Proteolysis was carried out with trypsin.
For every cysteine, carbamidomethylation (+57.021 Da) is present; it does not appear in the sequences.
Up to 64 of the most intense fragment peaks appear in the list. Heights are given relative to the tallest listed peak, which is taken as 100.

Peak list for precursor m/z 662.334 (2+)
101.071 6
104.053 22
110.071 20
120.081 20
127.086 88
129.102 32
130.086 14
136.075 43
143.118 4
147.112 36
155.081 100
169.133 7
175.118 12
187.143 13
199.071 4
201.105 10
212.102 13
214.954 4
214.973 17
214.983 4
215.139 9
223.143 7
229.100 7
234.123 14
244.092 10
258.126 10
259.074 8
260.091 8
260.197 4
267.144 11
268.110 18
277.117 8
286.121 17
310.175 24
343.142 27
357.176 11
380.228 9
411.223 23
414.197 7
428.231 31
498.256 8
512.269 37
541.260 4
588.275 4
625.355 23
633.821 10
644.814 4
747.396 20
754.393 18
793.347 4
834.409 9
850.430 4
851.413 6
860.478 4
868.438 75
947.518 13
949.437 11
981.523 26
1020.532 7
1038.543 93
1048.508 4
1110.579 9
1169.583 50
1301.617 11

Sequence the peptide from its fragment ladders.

The precursor appears at m/z 662.334 with charge 2+; its neutral mass is 1322.653 Da.

y ladder from the C-terminus, baseline water + proton = 19.018:
y1 147.112: +128.094 = K
y2 310.175: +163.063 = Y
y3 411.223: +101.048 = T
y4 512.269: +101.046 = T
y5 625.355: +113.086 = L/I
y6 754.393: +129.038 = E
y7 868.438: +114.045 = N
y8 981.523: +113.085 = L/I
y9 1038.543: +57.020 = G
y10 1169.583: +131.040 = M
From the last y ion up to MH+: 154.08 = perhaps G + P (order unknown)

b ions read from the N-terminal end; the starting point is a proton (1.007):
b2 155.081: +154.074 = perhaps G + P (order unknown)
b3 286.121: +131.040 = M
b4 343.142: +57.021 = G

The steps fix [gap 154.074]MGLNELTTYK, where a mass stands for residues that they leave open. Any L could be I.

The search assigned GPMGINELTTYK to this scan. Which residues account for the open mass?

GP accounts for the 154.074 gap (calc. 154.074).
Its calculated mass is 1322.654 Da, and the precursor gives 1322.653.

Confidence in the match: 0.99
Marked peaks: 104.053 is Imm-M, 127.086 is a2, 129.102 is y1-H2O, 130.086 is y1-NH3, 136.075 is Imm-Y, 147.112 is y1, 155.081 is b2, 187.143 is int(LT-CO), 201.105 is int(PM-CO), 215.139 is int(LT), 229.100 is int(PM), 244.092 is int(NE), 258.126 is a3, 268.110 is b3-H2O, 286.121 is b3, 310.175 is y2, 343.142 is b4, 357.176 is int(INE), 411.223 is y3, 414.197 is int(GINE), 512.269 is y4, 625.355 is y5, 633.821 is y11++, 754.393 is y6, 850.430 is y7-H2O, 851.413 is y7-NH3, 868.438 is y7, 981.523 is y8, 1020.532 is y9-H2O, 1038.543 is y9, 1169.583 is y10